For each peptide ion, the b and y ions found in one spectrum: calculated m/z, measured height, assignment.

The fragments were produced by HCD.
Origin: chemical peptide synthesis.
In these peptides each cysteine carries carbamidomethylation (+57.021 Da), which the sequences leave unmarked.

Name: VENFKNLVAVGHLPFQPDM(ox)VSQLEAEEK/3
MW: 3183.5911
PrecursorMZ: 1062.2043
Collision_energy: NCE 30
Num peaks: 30
147.113 21 y1
229.118 32 b2
276.155 18 y2
343.161 41 b3
405.198 8 y3
476.235 27 y4
490.230 18 b4
605.278 26 y5
654.857 100 b12++
696.322 21 y12++
711.399 47 b13++
718.362 24 y6
732.367 20 b6
833.459 8 b15++
845.452 20 b7
882.411 42 y15++
897.489 31 b16++
933.452 41 y8
944.520 27 b8
1015.557 25 b9
1032.521 7 y9
1035.994 9 y18++
1114.625 30 b10
1170.581 9 y21++
1171.647 43 b11
1284.144 9 y23++
1308.706 20 b12
1391.636 68 y12
1421.790 38 b13
1763.816 23 y15

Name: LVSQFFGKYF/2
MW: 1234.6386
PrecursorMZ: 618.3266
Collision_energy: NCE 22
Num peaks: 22
166.086 32 y1
213.160 64 b2
300.192 10 b3
329.150 29 y2
428.250 9 b4
454.255 5 b8++
457.245 5 y3
468.734 1 y7++
512.250 27 y8++
514.266 24 y4
535.787 12 b9++
561.785 3 y9++
575.319 15 b5
661.334 30 y5
722.387 7 b6
779.409 4 b7
808.403 32 y6
907.504 26 b8
936.461 9 y7
1023.493 100 y8
1070.567 27 b9
1122.562 5 y9

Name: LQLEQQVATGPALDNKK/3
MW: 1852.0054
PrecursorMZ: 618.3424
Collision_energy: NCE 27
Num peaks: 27
147.113 2 y1
242.150 59 b2
355.234 8 b3
389.251 6 y3
393.229 14 y7++
421.740 12 y8++
472.264 10 y9++
484.277 4 b4
504.278 6 y4
507.783 8 y10++
557.317 4 y11++
612.335 9 b5
617.362 5 y5
621.346 5 y12++
685.375 12 y13++
688.399 3 y6
740.394 15 b6
749.897 22 y14++
785.452 20 y7
806.439 100 y15++
839.462 5 b7
842.473 18 y8
870.468 9 y16++
910.499 2 b8
943.521 18 y9
1014.558 18 y10
1113.626 4 y11

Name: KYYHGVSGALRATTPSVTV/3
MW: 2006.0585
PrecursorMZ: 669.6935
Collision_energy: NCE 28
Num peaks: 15
118.086 10 y1
219.134 65 y2
318.202 2 y3
374.692 2 b6++
455.229 2 b3
502.287 5 y5
592.288 4 b4
603.335 2 y6
649.309 1 b5
702.873 4 b13++
748.378 2 b6
753.397 32 b14++
845.439 63 b16++
894.973 100 b17++
945.497 21 b18++

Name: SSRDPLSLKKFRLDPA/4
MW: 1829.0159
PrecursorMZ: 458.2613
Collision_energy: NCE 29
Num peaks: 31
187.108 46 y2
223.603 25 b4++
272.130 19 b5++
328.672 3 b6++
331.172 5 b3
372.188 3 b7++
392.236 2 y10+++
423.745 2 y7++
446.199 64 b4
462.282 6 y12+++
472.609 4 b12+++
487.793 12 y8++
510.303 2 b13+++
543.252 36 b5
544.335 6 y9++
548.646 100 b14+++
552.658 3 y14+++
556.825 2 b10++
571.320 3 y5
580.997 16 b15+++
581.669 14 y15+++
587.851 46 y10++
644.393 7 y11++
656.336 7 b6
692.919 4 y12++
718.388 10 y6
743.368 7 b7
822.465 2 b14++
846.483 13 y7
856.452 7 b8
974.578 5 y8

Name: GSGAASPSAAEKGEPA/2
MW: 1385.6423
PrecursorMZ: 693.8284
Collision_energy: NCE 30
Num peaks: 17
187.108 100 y2
202.082 2 b3
273.119 8 b4
344.156 7 b5
431.188 8 b6
478.738 8 y10++
501.267 5 y5
522.254 3 y11++
630.309 3 y6
701.346 4 y7
772.384 4 y8
859.416 3 y9
886.390 2 b11
956.468 37 y10
1043.500 11 y11
1114.537 7 y12
1200.549 18 b14